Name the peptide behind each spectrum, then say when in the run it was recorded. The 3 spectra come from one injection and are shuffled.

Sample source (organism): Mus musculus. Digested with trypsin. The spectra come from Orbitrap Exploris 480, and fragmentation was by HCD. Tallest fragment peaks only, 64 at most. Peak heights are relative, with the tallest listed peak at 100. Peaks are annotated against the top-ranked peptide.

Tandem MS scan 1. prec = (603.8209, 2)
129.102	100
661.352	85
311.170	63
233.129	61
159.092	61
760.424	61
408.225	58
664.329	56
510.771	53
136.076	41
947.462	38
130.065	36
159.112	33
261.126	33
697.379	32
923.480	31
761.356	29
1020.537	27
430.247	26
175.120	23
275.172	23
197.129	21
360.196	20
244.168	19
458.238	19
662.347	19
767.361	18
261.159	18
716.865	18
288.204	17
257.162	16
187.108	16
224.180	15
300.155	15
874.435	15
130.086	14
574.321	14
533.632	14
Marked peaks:
m/z 275.172: y2 +QK
m/z 574.321: y5 +GEI
m/z 661.352: y6 +S
m/z 760.424: y7 +V
m/z 923.480: y8 +Y
m/z 1020.537: y9 +P
m/z 510.771: y9 2+
m/z 187.108: b2 +VS
m/z 129.102: y1-H2O
m/z 130.086: y1-NH3
m/z 257.162: y2-H2O
m/z 159.112: a2
m/z 300.155: int. GEI
m/z 136.076: immonium Y
Plausible peptides:
* VSPYVSGEIQK (99%)
Eluted at 52.1 min

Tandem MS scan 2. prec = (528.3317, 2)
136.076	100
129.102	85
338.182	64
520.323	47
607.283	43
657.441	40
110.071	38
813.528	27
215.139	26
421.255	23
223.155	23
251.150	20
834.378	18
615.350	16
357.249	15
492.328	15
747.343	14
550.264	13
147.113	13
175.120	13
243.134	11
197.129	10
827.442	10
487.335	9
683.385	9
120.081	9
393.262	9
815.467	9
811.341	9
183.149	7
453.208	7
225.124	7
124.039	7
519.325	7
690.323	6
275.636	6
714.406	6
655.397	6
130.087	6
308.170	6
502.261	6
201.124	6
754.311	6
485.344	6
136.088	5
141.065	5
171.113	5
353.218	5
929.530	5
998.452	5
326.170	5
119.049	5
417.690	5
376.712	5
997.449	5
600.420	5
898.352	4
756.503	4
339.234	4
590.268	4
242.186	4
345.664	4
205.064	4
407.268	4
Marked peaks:
m/z 147.113: y1 +K
m/z 487.335: y4 +ALR
m/z 600.420: y5 +L
m/z 657.441: y6 +G
m/z 756.503: y7 +V
m/z 813.528: y8 +G
m/z 407.268: y8 2+
m/z 243.134: b2 +EL
m/z 129.102: y1-H2O
m/z 130.087: y1-NH3
m/z 225.124: b2-H2O
m/z 215.139: a2
m/z 519.325: precursor-H2O 2+
Plausible peptides:
* ELGVGLALRK (99%)
Looks chimeric with: HIGLVYSGM(ox)GPDYR, charge 3, m/z 527.59; its peaks: y1 175.120, b2 251.150, b3 308.170, y2 338.182, b4 421.255, y3 453.208, b5 520.323, y4 550.264, y5 607.283, b6 683.385, y7 811.341, b8 827.442
Eluted at 66.2 min

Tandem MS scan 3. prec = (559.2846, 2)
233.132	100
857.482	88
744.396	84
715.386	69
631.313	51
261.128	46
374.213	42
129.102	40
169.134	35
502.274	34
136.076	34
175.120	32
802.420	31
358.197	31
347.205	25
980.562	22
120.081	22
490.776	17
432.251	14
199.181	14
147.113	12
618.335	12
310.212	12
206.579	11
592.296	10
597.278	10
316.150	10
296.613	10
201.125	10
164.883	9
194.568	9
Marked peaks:
m/z 175.120: y1 +R
m/z 432.251: y4 +AVS
m/z 618.335: y5 +W
m/z 715.386: y6 +P
m/z 358.197: y6 2+
m/z 802.420: y7 +S
m/z 316.150: b3 +SDL
Plausible peptides:
* SDLSPWAVSR (99%)
Looks chimeric with: M(ox)ILLEVNNR, charge 2, m/z 559.31; its peaks: b2 261.128, b3 374.213, y4 502.274, y5 631.313, y6 744.396, y7 857.482
Eluted at 74.1 min